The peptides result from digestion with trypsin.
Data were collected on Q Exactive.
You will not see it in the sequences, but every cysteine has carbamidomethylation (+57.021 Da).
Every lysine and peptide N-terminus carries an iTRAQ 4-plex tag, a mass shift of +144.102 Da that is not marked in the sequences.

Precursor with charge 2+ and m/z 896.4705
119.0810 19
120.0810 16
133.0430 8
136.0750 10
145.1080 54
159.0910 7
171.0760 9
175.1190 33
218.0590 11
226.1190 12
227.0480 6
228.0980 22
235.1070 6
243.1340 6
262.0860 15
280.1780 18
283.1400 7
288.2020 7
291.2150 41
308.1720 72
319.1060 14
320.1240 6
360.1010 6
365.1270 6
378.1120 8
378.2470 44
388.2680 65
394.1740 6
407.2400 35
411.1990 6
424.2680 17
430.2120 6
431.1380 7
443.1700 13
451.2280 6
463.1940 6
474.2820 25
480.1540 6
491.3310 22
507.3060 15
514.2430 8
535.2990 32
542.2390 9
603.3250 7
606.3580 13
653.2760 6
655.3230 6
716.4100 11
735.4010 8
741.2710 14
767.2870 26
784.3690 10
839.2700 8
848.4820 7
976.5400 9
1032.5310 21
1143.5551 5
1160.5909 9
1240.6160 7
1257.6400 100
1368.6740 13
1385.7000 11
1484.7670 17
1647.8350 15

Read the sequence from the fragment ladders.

The precursor's neutral mass is 1790.926 Da, given m/z 896.4705 and charge 2+.

The y series goes from the C-terminus, and its starting value is water plus a proton (19.018):
y1 175.1190: +156.1012 = R
y2 288.2020: +113.0830 = L/I
y3 474.2820: +186.0800 = W
y4 603.3250: +129.0430 = E
y5 716.4100: +113.0850 = L/I
y(n) 1032.5310: +316.1210 = a gap that could be C(+57.02) + R
y(n) 1160.5909: +128.0599 = Q
y(n) 1257.6400: +97.0491 = P
y(n) 1385.7000: +128.0600 = Q
y(n) 1484.7670: +99.0670 = V
From: last y ion; to: whole peptide (MH+); difference: 307.17 = Y with the terminal +144.10

Series: b; read from: N-terminus; start: a proton (1.007):
b1 308.1720: +307.1647 = Y with the terminal +144.10
b2 407.2400: +99.0680 = V
b3 535.2990: +128.0590 = Q

What the steps support is YVQPQ{316.1210}LEWLR; they leave the rest open. L stands for leucine or isoleucine, which have the same mass.

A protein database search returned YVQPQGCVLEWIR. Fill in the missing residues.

316.1210: GC[Carbamidomethyl]V, 316.121 by calculation
The peptide's calculated mass is 1790.926 Da.

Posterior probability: 0.99
Fragment assignments: 175.12 y1, 288.20 y2, 474.28 y3, 603.33 y4, 716.41 y5, 1032.53 y8, 1160.59 y9, 1257.64 y10, 1385.70 y11, 1484.77 y12, 308.17 b1, 407.24 b2, 535.30 b3, 1143.56 y9-17, 1240.62 y10-17, 1368.67 y11-17, 280.18 a1, 507.31 a3, 218.06 internal-GC, 226.12 internal-QP, 243.13 internal-LE, 283.14 internal-PQG, 411.20 internal-QPQG, 430.21 internal-GCVL, 443.17 internal-PQGC, 542.24 internal-PQGCV, 655.32 internal-PQGCVL, 133.04 immonium C(cam), 136.08 immonium Y, 159.09 immonium W, 145.11 intact tag